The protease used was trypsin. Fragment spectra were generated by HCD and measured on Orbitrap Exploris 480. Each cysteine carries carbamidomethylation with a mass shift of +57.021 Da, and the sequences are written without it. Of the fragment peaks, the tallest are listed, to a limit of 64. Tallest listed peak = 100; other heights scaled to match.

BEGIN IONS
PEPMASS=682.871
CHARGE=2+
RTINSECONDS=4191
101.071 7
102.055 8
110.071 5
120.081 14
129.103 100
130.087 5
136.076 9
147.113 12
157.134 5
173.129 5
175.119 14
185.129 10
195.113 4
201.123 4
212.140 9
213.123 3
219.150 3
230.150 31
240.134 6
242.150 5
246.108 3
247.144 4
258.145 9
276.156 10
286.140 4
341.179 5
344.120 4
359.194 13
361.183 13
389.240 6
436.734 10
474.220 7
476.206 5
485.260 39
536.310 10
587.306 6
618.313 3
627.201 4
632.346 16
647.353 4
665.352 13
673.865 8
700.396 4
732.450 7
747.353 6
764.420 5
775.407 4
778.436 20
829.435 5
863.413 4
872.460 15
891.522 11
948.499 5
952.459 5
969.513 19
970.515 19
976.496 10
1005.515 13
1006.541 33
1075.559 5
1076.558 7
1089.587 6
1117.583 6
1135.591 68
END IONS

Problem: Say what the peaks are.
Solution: 147.113 y1 +K, 276.156 y2 +E, 389.240 y3 +I, 536.310 y4 +F, 665.352 y5 +E, 778.436 y6 +I, 891.522 y7 +I, 1006.541 y8 +D, 1135.591 y9 +E, 632.346 y10 2+ +K, 230.150 b2 +TK, 359.194 b3 +E, 474.220 b4 +D, 587.306 b5 +I, 700.396 b6 +I, 829.435 b7 +E, 976.496 b8 +F, 1089.587 b9 +I, 129.103 y1-H2O, 130.087 y1-NH3, 258.145 y2-H2O, 1117.583 y9-H2O, 212.140 b2-H2O, 213.123 b2-NH3, 341.179 b3-H2O, 673.865 prec-H2O 2+, 102.055 immonium E, 120.081 immonium F

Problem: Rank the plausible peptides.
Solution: TKEDIIEFIEK (confidence 0.99)

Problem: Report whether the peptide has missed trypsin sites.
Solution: The missed-cleavage count is 1, with no cut after K2.

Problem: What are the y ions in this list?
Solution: y1, y2, y3, y4, y5, y6, y7, y8, y9 and y10.

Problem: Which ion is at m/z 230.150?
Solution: At m/z 230.150: b2, corresponding to the first 2 residues (TK), charge 1+.